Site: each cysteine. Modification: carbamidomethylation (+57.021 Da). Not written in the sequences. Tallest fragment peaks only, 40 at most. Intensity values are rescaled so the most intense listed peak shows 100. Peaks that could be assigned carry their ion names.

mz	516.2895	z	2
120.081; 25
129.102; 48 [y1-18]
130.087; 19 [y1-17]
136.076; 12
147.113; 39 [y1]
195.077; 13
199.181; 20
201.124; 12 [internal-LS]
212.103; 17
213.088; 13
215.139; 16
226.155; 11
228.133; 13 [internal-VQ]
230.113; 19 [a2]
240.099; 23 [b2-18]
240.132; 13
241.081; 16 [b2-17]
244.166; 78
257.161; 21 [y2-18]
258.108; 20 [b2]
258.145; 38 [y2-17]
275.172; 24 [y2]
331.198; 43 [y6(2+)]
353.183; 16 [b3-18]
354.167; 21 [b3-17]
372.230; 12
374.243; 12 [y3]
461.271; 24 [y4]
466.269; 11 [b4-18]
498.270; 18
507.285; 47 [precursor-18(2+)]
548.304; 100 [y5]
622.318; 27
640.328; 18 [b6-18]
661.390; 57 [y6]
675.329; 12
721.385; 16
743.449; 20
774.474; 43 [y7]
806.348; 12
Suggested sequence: QELLSSVQK - 0.99
PTMs: none; Elemental formula: C44H78N12O16; Precursor error: -1.4 ppm; Bonds covered: 7 of 8; From protein: Multifunctional protein URA2 (URA2, P07259); Taxon: Saccharomyces cerevisiae; Stretches of unproven order: Q1-E2

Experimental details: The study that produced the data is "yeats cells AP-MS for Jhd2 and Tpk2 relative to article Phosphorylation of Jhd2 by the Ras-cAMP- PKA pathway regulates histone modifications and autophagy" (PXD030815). Organism: Saccharomyces cerevisiae. Conditions of this sample: material: affinity-purified protein complexes from cell lysate; medium: YPD rich medium; time: grown to OD600 1.0; extract: anti-FLAG or IgG bead affinity purification, on-bead trypsin digest. Digested with trypsin. For these measurements the instrument was Q Exactive HF and fragmentation was done by HCD.